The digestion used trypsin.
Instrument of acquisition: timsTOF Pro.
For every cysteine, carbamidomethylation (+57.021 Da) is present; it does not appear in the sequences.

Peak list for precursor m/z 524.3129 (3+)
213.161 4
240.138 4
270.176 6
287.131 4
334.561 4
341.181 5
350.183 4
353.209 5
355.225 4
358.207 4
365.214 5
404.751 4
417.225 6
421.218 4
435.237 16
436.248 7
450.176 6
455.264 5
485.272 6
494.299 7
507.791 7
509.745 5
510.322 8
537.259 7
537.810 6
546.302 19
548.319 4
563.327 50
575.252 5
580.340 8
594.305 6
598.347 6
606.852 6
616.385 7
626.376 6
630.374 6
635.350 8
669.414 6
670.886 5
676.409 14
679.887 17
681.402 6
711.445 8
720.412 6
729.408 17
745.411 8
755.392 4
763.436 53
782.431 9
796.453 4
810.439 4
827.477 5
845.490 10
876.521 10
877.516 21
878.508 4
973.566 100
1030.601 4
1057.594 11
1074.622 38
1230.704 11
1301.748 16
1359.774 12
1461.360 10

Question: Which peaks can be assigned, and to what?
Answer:
b2: 213.161
b3: 270.176
y9^2+: 537.810
y4-17: 546.302
y4: 563.327
b7-18: 580.340
b7: 598.347
y11-18^2+: 606.852
y13-18^2+: 670.886
y5: 676.409
y13^2+: 679.887
y14-18^2+: 720.412
y14^2+: 729.408
y6: 763.436
y7: 876.521
b10-18: 877.516
y8: 973.566
y9-17: 1057.594
y9: 1074.622
y11: 1230.704
y12: 1301.748

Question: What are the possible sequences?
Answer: IVGAGVTPLSIPYRK
Posterior probability: 0.99
Other contenders: none

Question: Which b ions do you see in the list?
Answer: b2, b3 and b7.

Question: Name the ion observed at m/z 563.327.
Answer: The signal at m/z 563.327 is annotated y4: the last 4 residues (PYRK), charge 1+.